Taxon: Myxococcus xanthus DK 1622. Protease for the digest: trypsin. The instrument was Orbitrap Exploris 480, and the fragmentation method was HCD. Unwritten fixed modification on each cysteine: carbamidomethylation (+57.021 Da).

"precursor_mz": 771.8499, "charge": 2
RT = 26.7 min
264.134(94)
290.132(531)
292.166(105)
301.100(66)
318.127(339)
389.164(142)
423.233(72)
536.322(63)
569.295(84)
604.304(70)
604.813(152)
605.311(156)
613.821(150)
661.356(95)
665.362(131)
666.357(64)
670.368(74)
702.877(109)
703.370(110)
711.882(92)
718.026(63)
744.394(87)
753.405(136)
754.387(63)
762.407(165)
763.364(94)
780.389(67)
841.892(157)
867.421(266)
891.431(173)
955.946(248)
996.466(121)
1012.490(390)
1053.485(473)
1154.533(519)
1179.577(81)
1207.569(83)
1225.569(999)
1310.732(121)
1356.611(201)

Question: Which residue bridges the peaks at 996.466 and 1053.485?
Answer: It works out to 57.019, which fits glycine (G) (residue mass 57.021).

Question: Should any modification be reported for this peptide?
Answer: The answer is no.

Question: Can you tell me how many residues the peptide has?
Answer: A total of 13 residues.

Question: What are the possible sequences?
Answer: WMATGESDELFTR
Estimated probability: 99%
Other contenders: n/a

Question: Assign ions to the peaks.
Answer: 290.132 (a(2)) | 318.127 (b(2)) | 389.164 (b(3)) | 423.233 (y(3)) | 536.322 (y(4)) | 665.362 (y(5)) | 763.364 (y(6)-NH3) | 780.389 (y(6)) | 867.421 (y(7)) | 996.466 (y(8)) | 1053.485 (y(9)) | 1154.533 (y(10)) | 1207.569 (y(11)-H2O) | 1225.569 (y(11)) | 1356.611 (y(12))